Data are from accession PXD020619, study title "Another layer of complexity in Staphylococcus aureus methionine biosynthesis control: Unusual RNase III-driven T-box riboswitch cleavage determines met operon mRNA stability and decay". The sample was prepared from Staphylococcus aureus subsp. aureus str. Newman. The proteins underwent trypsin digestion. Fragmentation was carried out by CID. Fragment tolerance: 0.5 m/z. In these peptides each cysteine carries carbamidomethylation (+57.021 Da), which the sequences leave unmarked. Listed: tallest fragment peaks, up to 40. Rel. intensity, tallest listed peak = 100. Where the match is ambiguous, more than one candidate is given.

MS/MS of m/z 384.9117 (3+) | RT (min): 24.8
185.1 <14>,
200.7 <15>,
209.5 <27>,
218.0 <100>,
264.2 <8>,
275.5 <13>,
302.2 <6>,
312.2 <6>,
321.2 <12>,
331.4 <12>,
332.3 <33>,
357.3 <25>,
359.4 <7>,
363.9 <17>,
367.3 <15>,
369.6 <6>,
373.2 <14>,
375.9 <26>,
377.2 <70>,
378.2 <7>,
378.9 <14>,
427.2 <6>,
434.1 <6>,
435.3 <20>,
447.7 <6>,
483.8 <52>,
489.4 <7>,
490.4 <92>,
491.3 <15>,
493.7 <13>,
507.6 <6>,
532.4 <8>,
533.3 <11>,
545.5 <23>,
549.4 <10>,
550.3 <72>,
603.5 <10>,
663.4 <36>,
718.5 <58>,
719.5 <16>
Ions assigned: 185.1 y1 | 264.2 b2 | 275.5 y4++ | 302.2 b5++ | 321.2 y2 | 332.3 y5++ | 377.2 b3 | 378.2 b3 13C | 435.3 y3 | 490.4 b4 | 491.3 b4 13C | 493.7 y8++ | 532.4 y4-H2O | 533.3 y4-NH3 | 550.3 y4 | 603.5 b5 | 663.4 y5 | 718.5 b6 | 719.5 b6 13C
Sequence: R[Label:13C(6)15N(4)]PIILDNK[Label:13C(6)15N(2)]R[Label:13C(6)15N(4)] (0.99)
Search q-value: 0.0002
From protein: Global transcriptional regulator Spx (spx, P60378)
Protein positions: 92-100
Organism: Staphylococcus aureus
Observed mass: 1151.713 Da